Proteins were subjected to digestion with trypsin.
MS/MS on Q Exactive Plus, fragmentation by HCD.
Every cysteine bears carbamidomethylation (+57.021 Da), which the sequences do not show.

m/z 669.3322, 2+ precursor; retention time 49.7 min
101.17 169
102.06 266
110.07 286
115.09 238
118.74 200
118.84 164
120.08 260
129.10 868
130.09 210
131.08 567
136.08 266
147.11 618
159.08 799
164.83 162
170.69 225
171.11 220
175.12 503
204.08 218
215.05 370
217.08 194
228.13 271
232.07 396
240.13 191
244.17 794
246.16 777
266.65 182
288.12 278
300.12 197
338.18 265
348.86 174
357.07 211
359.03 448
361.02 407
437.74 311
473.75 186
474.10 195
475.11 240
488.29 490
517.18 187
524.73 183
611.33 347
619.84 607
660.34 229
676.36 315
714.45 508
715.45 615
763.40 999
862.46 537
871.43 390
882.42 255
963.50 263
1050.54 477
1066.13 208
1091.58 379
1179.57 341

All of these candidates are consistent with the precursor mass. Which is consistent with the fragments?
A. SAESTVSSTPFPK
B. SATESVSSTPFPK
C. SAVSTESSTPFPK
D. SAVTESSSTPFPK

Final answer: A, SAESTVSSTPFPK.

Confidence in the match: almost certain, 99%
Labelled peaks: 102.06 E immonium, 120.08 F immonium, 129.10 y1-H2O, 130.09 y1-NH3, 131.08 a2, 147.11 y1, 159.08 b2, 244.17 y2, 288.12 b3, 473.75 y9-NH3²⁺, 488.29 y4, 660.34 p-H2O²⁺, 676.36 y6, 763.40 y7, 862.46 y8, 963.50 y9, 1050.54 y10, 1179.57 y11